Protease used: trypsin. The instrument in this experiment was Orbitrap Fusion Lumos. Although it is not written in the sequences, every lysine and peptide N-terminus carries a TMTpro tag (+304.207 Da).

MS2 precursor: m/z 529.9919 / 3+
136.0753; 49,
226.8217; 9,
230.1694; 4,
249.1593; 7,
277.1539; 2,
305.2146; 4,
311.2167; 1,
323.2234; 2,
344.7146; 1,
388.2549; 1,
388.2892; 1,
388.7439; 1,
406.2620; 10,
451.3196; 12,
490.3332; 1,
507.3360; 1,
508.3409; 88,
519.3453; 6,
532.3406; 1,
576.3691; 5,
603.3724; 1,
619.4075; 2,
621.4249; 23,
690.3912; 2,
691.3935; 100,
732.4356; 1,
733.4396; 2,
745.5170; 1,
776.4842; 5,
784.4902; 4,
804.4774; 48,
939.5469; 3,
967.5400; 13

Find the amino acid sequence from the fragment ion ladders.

The neutral mass of the precursor (m/z 529.9919, 3+) is 1586.954 Da.

Stepping through the y ions from the C-terminus, beginning from water plus a proton (19.018):
y1 451.3196: +432.3018 = K(+304.21)
y2 508.3409: +57.0213 = G
y3 621.4249: +113.0840 = L/I
y4 784.4902: +163.0653 = Y
MH+ - last y ion: 803.47 = an unassigned stretch

b series, read from the N-terminus, starting from a proton (1.007):
b1 406.2620: +405.2547 = T with the terminal +304.21
b2 519.3453: +113.0833 = L/I
b3 576.3691: +57.0238 = G
b4 691.3935: +115.0244 = D
b5 804.4774: +113.0839 = L/I
b6 967.5400: +163.0626 = Y
How far from the last b ion to MH+ minus water? 602.41 = an unassigned stretch

The peptide that matches is TLGDIYLGK, with a calculated mass of 1586.953 Da. The steps do not tell L from I, so the letters chosen there are not shown by the ladders.

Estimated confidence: near certain
Explained peaks:
136.0753 imm. Y
249.1593 int(IY-CO)
277.1539 int(IY)
305.2146 cleaved tag
311.2167 y3++
406.2620 b1
451.3196 y1
490.3332 y2-H2O
508.3409 y2
519.3453 b2
576.3691 b3
621.4249 y3
691.3935 b4
776.4842 a5
784.4902 y4
804.4774 b5
939.5469 a6
967.5400 b6